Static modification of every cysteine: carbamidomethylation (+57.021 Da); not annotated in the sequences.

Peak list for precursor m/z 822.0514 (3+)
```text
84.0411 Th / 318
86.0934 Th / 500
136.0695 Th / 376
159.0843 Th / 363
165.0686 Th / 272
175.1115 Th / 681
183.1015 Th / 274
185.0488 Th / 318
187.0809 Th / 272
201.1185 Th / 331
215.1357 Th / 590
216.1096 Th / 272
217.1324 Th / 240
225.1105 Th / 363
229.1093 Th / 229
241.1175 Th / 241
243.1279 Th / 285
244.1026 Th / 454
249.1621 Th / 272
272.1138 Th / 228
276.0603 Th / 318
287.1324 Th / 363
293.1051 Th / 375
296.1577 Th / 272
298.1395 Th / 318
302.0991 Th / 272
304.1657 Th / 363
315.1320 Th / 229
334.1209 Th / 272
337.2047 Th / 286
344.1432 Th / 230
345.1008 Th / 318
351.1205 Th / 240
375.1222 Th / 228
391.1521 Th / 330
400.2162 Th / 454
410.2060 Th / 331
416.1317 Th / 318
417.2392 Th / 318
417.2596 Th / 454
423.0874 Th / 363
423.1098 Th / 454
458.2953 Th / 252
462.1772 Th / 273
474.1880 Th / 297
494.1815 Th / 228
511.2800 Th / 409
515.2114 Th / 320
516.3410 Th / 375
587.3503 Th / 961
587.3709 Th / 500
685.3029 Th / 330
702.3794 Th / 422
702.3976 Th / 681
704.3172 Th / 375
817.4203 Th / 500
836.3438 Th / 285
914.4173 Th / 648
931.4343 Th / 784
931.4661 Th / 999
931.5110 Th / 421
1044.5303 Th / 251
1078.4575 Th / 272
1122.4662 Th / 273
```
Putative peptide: ELAGWM[Oxidation]CDVLDNINDDAVIER (very likely, 90%)
Molecular formula: C103H162N28O38S2
Theoretical neutral mass: 2463.1046 Da
Error: +11.3 ppm
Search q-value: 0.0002
Protein: Serine hydroxymethyltransferase (glyA, A6TCG5)
Position in protein: 381-401
Stretches of unproven order: E1-M6, C7-N12, A17-V18, E20-R21
Assigned peaks: y5 at 587.3503 | y8 at 931.4343 | y8-NH3 at 914.4173 | a2 at 215.1357 | y7 at 817.4203 | y3-NH3 at 400.2162 | y6 at 702.3794 | b6 at 704.3172 | y2-NH3 at 287.1324 | y2 at 304.1657 | y3 at 417.2392 | int. AGWM[Oxidation] at 462.1772 | b3-H2O at 296.1577 | int. DDA at 302.0991 | y9 at 1044.5303

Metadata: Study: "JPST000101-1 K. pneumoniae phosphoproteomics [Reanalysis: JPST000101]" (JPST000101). The sample analysed here came from Klebsiella pneumoniae. Recorded for this sample: extract: phosphopeptide enrichment. The peptides come from proteins digested with trypsin. Instrument: TripleTOF 5600.